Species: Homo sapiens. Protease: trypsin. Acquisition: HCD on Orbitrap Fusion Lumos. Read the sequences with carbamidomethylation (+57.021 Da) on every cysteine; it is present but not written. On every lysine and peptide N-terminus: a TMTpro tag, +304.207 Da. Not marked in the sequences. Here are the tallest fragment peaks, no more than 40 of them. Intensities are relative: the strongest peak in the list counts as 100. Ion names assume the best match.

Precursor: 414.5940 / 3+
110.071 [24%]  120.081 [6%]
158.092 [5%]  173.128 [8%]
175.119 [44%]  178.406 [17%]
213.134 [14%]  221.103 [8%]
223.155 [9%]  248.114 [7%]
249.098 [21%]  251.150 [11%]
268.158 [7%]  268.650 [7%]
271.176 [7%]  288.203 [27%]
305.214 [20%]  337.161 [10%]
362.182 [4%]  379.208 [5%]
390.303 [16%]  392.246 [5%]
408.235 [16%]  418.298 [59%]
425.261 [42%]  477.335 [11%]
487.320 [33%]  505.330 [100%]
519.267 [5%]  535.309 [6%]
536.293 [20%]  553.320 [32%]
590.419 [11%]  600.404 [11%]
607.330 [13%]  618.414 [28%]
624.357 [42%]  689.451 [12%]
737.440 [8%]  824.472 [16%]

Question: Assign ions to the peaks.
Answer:
| m/z | ion |
|---|---|
| 175.119 | y1 |
| 288.203 | y2 |
| 425.261 | y3 |
| 213.134 | y3++ |
| 553.320 | y4 |
| 624.357 | y5 |
| 737.440 | y6 |
| 824.472 | y7 |
| 418.298 | b1 |
| 505.330 | b2 |
| 618.414 | b3 |
| 689.451 | b4 |
| 158.092 | y1-NH3 |
| 271.176 | y2-NH3 |
| 408.235 | y3-NH3 |
| 535.309 | y4-H2O |
| 536.293 | y4-NH3 |
| 268.650 | y4-NH3++ |
| 607.330 | y5-NH3 |
| 487.320 | b2-H2O |
| 600.404 | b3-H2O |
| 390.303 | a1 |
| 477.335 | a2 |
| 590.419 | a3 |
| 223.155 | internal HL-CO |
| 251.150 | internal HL |
| 337.161 | internal AQH |
| 379.208 | internal QHL |
| 110.071 | H immonium |
| 305.214 | cleaved tag |

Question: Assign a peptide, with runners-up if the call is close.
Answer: LSLAQHLR (confidence 99%)

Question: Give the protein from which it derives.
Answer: DNA-directed RNA polymerase, mitochondrial (POLRMT, O00411), residues 783 to 790.

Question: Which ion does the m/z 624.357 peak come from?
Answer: m/z 624.357 is identified as y5, representing the last 5 residues (AQHLR), charge 1+.

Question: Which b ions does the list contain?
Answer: b1, b2, b3 and b4.

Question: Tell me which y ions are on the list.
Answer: y1, y2, y3, y4, y5, y6 and y7.